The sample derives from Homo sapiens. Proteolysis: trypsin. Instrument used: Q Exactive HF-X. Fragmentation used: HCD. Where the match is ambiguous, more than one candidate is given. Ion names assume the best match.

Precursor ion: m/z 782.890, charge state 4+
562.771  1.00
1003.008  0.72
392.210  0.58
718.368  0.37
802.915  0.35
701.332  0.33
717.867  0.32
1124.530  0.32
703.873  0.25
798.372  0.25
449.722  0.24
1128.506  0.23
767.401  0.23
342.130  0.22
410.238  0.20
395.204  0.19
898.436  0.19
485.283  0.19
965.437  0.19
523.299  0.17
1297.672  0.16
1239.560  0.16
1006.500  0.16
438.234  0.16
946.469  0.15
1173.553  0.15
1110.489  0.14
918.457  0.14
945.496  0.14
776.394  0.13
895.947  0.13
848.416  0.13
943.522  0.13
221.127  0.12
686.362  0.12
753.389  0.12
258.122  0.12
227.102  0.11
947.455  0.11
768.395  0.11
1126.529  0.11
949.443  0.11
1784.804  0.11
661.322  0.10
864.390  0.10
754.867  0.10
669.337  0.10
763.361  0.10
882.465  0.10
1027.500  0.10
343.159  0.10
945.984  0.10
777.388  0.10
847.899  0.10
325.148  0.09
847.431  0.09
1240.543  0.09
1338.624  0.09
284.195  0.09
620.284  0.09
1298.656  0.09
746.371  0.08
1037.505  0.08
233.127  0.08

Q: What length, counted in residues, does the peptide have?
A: 26 residues in total.

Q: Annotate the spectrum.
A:
* 395.20 = y3
* 523.30 = y4
* 686.36 = y5
* 392.21 = y6++
* 898.44 = y7
* 449.72 = y7++
* 1027.50 = y8
* 1124.53 = y9
* 562.77 = y9++
* 1239.56 = y10
* 620.28 = y10++
* 1338.62 = y11
* 798.37 = y13++
* 847.90 = y14++
* 284.20 = b3
* 1297.67 = b11
* 717.87 = b12++
* 767.40 = b13++
* 802.92 = b14++
* 895.95 = b15++
* 945.50 = b16++
* 1003.01 = b17++
* 1173.55 = b20++
* 669.34 = y5-NH3
* 227.10 = internal PE
* 258.12 = internal AW
* 342.13 = internal DPE
* 718.37 = b12++ isotope

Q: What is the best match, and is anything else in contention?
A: IGLAEEIRHMFHVAWVDPEDPYKGYR
Confidence in the match: 99%

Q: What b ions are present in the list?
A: b3, b11, b12, b13, b14, b15, b16, b17 and b20.